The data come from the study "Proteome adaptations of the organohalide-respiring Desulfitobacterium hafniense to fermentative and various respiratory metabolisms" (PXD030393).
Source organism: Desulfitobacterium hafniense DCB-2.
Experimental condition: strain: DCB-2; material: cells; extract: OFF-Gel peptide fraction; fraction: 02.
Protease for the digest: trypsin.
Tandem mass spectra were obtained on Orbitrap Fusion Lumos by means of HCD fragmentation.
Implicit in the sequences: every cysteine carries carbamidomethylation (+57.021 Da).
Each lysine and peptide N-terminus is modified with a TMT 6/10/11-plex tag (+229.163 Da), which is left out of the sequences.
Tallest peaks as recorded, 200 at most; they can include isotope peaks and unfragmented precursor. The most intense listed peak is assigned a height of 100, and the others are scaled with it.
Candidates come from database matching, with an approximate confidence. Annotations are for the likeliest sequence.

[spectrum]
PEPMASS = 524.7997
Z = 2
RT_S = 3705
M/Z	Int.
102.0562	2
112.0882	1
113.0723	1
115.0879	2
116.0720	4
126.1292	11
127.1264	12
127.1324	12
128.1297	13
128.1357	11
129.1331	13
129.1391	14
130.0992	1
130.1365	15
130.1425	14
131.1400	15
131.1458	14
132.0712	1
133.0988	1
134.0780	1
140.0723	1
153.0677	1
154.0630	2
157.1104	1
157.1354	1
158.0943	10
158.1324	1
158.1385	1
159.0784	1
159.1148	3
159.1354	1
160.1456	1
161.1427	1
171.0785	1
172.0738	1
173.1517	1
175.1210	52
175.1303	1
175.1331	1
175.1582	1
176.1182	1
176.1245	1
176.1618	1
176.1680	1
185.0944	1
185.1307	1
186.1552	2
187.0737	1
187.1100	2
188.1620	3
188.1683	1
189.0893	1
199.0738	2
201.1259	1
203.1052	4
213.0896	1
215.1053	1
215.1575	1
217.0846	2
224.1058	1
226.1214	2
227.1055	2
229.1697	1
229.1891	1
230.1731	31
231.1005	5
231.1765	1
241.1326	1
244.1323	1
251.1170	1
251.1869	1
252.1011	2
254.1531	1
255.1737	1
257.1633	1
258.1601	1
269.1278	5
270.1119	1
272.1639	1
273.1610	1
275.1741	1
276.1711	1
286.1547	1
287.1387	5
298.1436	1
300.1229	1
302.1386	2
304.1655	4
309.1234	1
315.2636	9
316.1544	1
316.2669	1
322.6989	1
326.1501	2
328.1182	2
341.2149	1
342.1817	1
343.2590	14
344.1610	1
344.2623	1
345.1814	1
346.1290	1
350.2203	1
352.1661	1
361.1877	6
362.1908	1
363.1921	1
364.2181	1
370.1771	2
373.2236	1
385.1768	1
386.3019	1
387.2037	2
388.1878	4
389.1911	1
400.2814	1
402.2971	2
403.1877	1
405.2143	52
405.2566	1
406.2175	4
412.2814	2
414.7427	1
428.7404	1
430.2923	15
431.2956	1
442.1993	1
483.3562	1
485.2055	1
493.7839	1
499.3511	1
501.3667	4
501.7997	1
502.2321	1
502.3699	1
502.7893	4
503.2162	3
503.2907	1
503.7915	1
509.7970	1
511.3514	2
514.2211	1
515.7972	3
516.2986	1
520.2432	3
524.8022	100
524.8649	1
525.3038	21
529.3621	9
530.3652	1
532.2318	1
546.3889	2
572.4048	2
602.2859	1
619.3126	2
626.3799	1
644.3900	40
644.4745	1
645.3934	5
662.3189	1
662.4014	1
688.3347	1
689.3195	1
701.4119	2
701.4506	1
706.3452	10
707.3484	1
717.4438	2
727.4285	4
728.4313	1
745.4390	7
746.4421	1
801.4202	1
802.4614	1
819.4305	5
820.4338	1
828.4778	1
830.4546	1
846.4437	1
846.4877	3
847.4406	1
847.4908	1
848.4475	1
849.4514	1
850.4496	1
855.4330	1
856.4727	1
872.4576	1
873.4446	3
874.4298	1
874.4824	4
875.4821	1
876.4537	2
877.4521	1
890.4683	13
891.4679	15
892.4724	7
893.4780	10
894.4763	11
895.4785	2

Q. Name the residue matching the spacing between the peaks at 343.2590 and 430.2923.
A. Spacing 87.0333 -> serine (S), residue mass 87.0320.

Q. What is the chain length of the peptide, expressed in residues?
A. Peptide length = 7 residues.

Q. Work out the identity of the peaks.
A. y1 +R = 175.12 | y2 +E = 304.17 | y3 +T = 405.21 | y4 +D = 520.24 | y5 +V = 619.31 | y6 +S = 706.35 | b1 +L = 343.26 | b2 +S = 430.29 | b3 +V = 529.36 | b4 +D = 644.39 | b5 +T = 745.44 | b6 +E = 874.48 | y1-18 = 157.11 | y1-17 = 158.09 | y2-18 = 286.15 | y2-17 = 287.14 | y3-18 = 387.20 | y3-17 = 388.19 | y4-18 = 502.23 | y4-17 = 503.22 | y5-17 = 602.29 | y6-18 = 688.33 | y6-17 = 689.32 | b2-18 = 412.28 | b3-18 = 511.35 | b4-18 = 626.38 | b5-18 = 727.43 | b6-18 = 856.47 | a1 = 315.26 | a2 = 402.30 | a3 = 501.37 | a5 = 717.44 | a6 = 846.49 | p-18^2 = 515.80 | p^2 = 524.80 | int(SV-28) = 159.11 | int(SV) = 187.11 | int(DT-28) = 189.09 | int(DT-18) = 199.07 | int(TE-28) = 203.11 | int(TE-18) = 213.09 | int(VD) = 215.11 | int(DT) = 217.08 | int(TE) = 231.10 | int(VDT-18) = 298.14 | int(SVD) = 302.14 | int(VDT) = 316.15 | int(DTE-18) = 328.12 | int(DTE) = 346.13 | int(SVDT) = 403.19 | imm. E = 102.06 | imm. R-17 = 112.09 | intact tag = 230.17 | tag reporter = 126.13 | tag reporter = 127.13 | tag reporter = 127.13 | tag reporter = 128.13 | tag reporter = 128.14 | tag reporter = 129.13 | tag reporter = 129.14 | tag reporter = 130.14 | tag reporter = 130.14 | tag reporter = 131.14 | tag reporter = 131.15 | intact tag isotope = 231.18 | a1 isotope = 316.27 | b1 isotope = 344.26 | y3-17 isotope = 389.19 | y3 isotope = 406.22 | b2 isotope = 431.30 | a3 isotope = 502.37 | p-18^2 isotope = 516.30 | p^2 isotope = 525.30 | b3 isotope = 530.37 | b4 isotope = 645.39 | y6 isotope = 707.35 | b5-18 isotope = 728.43 | b5 isotope = 746.44 | a6 isotope = 847.49 | b6 isotope = 875.48

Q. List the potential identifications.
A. LSVDTER
Confidence in the match: 99%
Not ruled out: -

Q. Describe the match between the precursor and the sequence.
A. Calc. m/z 524.7954, error +8.1 ppm.